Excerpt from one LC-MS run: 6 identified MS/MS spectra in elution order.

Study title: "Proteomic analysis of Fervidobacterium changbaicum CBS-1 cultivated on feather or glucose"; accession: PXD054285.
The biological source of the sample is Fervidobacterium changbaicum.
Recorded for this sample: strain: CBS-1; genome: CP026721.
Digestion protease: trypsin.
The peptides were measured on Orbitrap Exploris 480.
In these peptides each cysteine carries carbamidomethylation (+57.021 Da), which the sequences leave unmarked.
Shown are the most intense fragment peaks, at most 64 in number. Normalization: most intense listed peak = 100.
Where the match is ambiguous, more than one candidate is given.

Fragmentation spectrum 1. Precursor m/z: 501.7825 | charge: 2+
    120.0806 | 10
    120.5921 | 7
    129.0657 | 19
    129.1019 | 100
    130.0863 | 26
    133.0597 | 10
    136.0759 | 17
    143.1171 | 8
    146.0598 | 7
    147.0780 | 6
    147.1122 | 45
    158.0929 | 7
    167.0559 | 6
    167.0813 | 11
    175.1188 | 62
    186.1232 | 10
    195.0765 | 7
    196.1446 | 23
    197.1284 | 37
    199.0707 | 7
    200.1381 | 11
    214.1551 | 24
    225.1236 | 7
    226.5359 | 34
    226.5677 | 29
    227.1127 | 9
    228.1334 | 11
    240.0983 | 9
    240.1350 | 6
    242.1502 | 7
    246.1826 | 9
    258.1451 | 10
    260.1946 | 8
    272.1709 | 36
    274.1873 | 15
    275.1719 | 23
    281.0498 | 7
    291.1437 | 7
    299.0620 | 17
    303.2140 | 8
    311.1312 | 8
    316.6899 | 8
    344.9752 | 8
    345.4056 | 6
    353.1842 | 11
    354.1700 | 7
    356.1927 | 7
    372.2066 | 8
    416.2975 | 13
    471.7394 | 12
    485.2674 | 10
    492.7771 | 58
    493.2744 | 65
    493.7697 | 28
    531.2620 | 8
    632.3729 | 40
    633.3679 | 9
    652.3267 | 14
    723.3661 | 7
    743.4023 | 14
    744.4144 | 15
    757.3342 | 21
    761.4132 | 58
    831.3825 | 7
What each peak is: [(158.09, "y1-NH3"), (175.12, "y1"), (214.16, "a2"), (225.12, "b2-NH3"), (242.15, "b2"), (303.21, "y2"), (316.69, "y5 2+"), (353.18, "b3-H2O"), (354.17, "b3-NH3"), (372.21, "y6-H2O 2+"), (416.30, "y3"), (492.78, "precursor-H2O 2+"), (493.27, "precursor-NH3 2+"), (632.37, "y5"), (743.40, "y6-H2O"), (761.41, "y6")]
Top candidate: QIESELKR [very high, 98%]

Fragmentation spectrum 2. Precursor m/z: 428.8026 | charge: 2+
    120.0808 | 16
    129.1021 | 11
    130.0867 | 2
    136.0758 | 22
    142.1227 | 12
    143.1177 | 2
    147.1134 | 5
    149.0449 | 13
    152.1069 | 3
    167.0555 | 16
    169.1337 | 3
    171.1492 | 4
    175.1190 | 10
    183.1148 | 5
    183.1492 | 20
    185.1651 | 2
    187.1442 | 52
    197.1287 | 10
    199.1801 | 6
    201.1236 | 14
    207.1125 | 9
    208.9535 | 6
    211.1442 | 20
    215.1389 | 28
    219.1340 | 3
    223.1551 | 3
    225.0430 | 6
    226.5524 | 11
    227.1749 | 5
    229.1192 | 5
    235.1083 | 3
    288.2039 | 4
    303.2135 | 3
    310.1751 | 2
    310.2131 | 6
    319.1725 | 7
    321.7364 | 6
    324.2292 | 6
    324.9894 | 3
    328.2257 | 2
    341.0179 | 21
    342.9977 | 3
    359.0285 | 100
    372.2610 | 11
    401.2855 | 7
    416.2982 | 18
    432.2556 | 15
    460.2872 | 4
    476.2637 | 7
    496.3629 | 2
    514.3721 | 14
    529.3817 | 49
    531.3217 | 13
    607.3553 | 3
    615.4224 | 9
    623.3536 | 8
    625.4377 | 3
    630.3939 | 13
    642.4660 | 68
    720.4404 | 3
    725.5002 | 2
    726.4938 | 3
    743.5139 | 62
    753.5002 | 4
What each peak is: [(129.10, "y1-H2O"), (130.09, "y1-NH3"), (147.11, "y1"), (187.14, "a2"), (197.13, "b2-H2O"), (199.18, "int(II-CO)"), (215.14, "b2"), (227.17, "int(II)"), (303.21, "y2"), (310.21, "b3-H2O"), (321.74, "y5 2+"), (328.23, "b3"), (372.26, "y6 2+"), (416.30, "y3"), (496.36, "int(IILR)"), (529.38, "y4"), (625.44, "y5-NH3"), (642.47, "y5"), (725.50, "y6-H2O"), (726.49, "y6-NH3"), (743.51, "y6")]
Top candidate: ITIILRK [very high, 99%]

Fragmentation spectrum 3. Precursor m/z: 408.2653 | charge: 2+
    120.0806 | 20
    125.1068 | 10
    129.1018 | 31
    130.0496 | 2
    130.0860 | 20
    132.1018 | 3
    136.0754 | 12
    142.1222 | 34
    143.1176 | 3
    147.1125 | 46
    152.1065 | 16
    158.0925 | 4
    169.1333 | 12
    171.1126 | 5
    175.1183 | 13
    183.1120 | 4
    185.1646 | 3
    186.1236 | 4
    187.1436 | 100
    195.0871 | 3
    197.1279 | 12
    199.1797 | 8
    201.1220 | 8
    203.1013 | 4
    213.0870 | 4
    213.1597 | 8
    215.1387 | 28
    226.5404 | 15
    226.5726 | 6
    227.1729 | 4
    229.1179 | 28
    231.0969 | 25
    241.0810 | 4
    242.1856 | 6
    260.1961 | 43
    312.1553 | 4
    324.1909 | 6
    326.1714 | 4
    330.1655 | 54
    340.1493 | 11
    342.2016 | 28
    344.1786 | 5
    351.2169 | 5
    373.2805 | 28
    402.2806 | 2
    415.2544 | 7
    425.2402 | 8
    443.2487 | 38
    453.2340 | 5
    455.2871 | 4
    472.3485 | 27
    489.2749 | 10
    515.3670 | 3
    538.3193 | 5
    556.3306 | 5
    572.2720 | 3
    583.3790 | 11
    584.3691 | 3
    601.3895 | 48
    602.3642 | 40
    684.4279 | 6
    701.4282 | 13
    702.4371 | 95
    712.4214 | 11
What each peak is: [(129.10, "y1-H2O"), (130.09, "y1-NH3"), (147.11, "y1"), (185.16, "int(VL-CO)"), (187.14, "a2"), (197.13, "b2-H2O"), (199.18, "int(LI-CO)"), (201.12, "int(EV-CO)"), (203.10, "int(TE-CO)"), (213.09, "int(TE-H2O)"), (213.16, "int(VL)"), (215.14, "b2"), (227.17, "int(LI)"), (229.12, "int(EV)"), (231.10, "int(TE)"), (242.19, "y2-H2O"), (260.20, "y2"), (312.16, "int(TEV-H2O)"), (324.19, "int(EVL-H2O)"), (326.17, "b3-H2O"), (330.17, "int(TEV)"), (342.20, "int(EVL)"), (344.18, "b3"), (373.28, "y3"), (415.25, "a4"), (425.24, "b4-H2O"), (443.25, "b4"), (455.29, "int(EVLI)"), (472.35, "y4"), (538.32, "b5-H2O"), (556.33, "b5"), (583.38, "y5-H2O"), (584.37, "y5-NH3"), (601.39, "y5"), (684.43, "y6-H2O"), (702.44, "y6")]
Top candidate: LTEVLIK [very high, 99%]

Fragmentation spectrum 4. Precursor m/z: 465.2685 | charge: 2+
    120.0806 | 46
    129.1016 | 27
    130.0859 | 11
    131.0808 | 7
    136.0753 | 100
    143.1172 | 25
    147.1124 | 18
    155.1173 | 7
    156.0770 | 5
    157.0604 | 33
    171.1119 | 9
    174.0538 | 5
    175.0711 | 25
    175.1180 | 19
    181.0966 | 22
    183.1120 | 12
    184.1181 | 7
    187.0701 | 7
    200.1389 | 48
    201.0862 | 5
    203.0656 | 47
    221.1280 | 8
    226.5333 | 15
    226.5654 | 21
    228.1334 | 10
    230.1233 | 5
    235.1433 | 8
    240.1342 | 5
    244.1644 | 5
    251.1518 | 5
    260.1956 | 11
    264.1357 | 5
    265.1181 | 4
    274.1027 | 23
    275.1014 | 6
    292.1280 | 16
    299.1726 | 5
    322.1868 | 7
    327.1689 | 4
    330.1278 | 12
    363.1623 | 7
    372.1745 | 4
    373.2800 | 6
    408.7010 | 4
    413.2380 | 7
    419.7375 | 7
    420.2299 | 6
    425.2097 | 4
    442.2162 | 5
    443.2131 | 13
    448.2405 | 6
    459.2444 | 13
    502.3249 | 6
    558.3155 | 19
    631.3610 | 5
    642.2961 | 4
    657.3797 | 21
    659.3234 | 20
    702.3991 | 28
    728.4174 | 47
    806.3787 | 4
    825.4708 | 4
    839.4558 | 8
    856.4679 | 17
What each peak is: [(129.10, "y1-H2O"), (130.09, "y1-NH3"), (147.11, "y1"), (200.14, "a2"), (228.13, "b2"), (260.20, "y2"), (299.17, "b3"), (373.28, "y3"), (502.32, "y4"), (631.36, "y5"), (702.40, "y6")]
Top candidate: NLAEELIK [very high, 99%]

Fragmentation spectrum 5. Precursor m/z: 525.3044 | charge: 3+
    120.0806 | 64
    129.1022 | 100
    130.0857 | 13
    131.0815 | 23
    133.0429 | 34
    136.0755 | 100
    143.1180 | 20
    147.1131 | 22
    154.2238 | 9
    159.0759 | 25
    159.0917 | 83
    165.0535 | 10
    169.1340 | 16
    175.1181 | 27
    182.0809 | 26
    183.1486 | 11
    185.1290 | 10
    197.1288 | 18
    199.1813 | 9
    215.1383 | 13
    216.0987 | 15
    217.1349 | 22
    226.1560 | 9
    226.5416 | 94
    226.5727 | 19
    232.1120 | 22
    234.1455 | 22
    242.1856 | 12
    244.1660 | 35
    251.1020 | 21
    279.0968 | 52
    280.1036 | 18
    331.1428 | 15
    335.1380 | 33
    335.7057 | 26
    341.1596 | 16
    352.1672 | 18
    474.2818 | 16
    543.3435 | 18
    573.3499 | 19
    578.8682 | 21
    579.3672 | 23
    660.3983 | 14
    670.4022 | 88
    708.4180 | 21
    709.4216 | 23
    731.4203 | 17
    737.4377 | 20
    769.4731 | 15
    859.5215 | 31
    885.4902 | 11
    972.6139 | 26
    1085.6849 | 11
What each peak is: [(129.10, "y1-H2O"), (130.09, "y1-NH3"), (131.08, "a2"), (133.04, "Imm-C(cam)"), (147.11, "y1"), (159.08, "b2"), (234.15, "y2"), (543.34, "y10 2+"), (578.87, "y11 2+"), (579.37, "y11 2+ isotope"), (660.40, "y6"), (708.42, "y13 2+"), (731.42, "y7"), (859.52, "y8"), (972.61, "y9"), (1085.68, "y10")]
Top candidate: ASCVAIIKAAELLSK [very high, 99%]

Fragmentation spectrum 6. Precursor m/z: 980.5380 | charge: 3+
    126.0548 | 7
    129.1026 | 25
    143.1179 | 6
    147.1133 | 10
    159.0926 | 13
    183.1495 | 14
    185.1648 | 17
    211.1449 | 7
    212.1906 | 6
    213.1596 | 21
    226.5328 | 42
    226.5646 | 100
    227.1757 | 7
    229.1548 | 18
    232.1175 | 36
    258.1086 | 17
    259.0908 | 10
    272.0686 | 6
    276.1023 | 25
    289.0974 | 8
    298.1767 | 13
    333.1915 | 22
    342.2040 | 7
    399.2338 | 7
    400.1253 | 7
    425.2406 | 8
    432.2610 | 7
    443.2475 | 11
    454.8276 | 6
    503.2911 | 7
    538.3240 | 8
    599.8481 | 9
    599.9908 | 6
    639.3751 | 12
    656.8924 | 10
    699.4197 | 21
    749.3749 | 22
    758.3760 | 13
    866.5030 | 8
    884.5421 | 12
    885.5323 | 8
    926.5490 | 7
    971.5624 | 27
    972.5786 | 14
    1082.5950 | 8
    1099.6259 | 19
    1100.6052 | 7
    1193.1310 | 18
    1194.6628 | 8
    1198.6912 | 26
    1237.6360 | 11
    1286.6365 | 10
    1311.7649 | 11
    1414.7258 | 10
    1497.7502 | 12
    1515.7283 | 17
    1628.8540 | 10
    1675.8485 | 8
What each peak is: [(129.10, "y1-H2O"), (147.11, "y1"), (159.09, "Imm-W"), (185.16, "a2"), (213.16, "b2"), (227.18, "int(LI)"), (333.19, "y2"), (342.20, "b3"), (425.24, "b4-H2O"), (432.26, "y3"), (443.25, "b4"), (503.29, "y4"), (538.32, "b5-H2O"), (599.85, "y11 2+"), (699.42, "y6"), (749.37, "b13-H2O 2+"), (758.38, "b13 2+"), (884.54, "y8"), (926.55, "b8"), (971.56, "y9"), (1082.60, "y10-NH3"), (1099.63, "y10"), (1198.69, "y11"), (1311.76, "y12"), (1497.75, "b13-H2O"), (1515.73, "b13"), (1628.85, "b14")]
Top candidate: IVETLKELEDDETLIVQSGKPVAVWK [very high, 99%]